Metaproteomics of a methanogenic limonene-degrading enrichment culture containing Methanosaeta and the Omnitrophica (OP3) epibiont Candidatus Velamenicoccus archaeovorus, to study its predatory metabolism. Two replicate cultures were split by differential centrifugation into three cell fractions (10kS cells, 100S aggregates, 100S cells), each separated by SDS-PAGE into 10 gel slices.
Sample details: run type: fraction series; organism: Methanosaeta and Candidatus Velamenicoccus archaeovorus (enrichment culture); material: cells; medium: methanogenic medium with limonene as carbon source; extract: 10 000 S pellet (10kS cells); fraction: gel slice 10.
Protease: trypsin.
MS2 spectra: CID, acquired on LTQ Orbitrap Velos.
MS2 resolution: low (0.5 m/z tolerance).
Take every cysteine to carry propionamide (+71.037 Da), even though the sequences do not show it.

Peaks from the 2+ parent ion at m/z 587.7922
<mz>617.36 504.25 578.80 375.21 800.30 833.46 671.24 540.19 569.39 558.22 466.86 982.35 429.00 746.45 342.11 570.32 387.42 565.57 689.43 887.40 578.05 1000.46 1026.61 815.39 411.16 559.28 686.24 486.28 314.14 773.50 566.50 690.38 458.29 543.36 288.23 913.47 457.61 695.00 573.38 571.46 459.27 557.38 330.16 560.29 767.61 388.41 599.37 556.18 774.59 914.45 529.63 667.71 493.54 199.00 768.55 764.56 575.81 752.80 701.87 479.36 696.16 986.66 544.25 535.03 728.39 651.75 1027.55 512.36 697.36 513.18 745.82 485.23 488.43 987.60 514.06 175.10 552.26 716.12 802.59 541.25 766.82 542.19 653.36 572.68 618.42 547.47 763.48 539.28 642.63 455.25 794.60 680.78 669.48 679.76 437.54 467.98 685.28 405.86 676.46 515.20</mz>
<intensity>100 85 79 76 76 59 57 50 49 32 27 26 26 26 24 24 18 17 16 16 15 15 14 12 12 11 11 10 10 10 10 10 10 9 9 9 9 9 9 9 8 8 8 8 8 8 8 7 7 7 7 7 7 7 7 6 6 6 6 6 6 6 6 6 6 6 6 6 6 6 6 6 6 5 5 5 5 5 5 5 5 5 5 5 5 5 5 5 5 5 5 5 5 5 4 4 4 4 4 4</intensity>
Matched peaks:
175.10 → y1 +R
288.23 → y2 +L
375.21 → y3 +S
504.25 → y4 +E
617.36 → y5 +L
746.45 → y6 +E
833.46 → y7 +S
466.86 → y8++ +V
342.11 → b3 +[Gln->pyro-Glu]-QMV
558.22 → b5 +SE
671.24 → b6 +L
800.30 → b7 +E
887.40 → b8 +S
1000.46 → b9 +L
486.28 → y4-H2O
599.37 → y5-H2O
728.39 → y6-H2O
815.39 → y7-H2O
411.16 → b4-H2O
540.19 → b5-H2O
653.36 → b6-H2O
982.35 → b9-H2O
314.14 → a3
578.80 → p-H2O++
559.28 → b5 13C
618.42 → y5 13C
Possible identities:
1) [Gln->pyro-Glu]-QMVSELESLR	99%
Modifications: cyclisation to pyroglutamate on the N-terminus; Elemental formula: C49H83N13O18S; Calculated monoisotopic mass: 1173.5700 Da; Mass error: -0.1 ppm; Cleavages seen: 8 of 9; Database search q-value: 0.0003; Neutral mass: 1173.570 Da; Order taken from the database: Q1-M2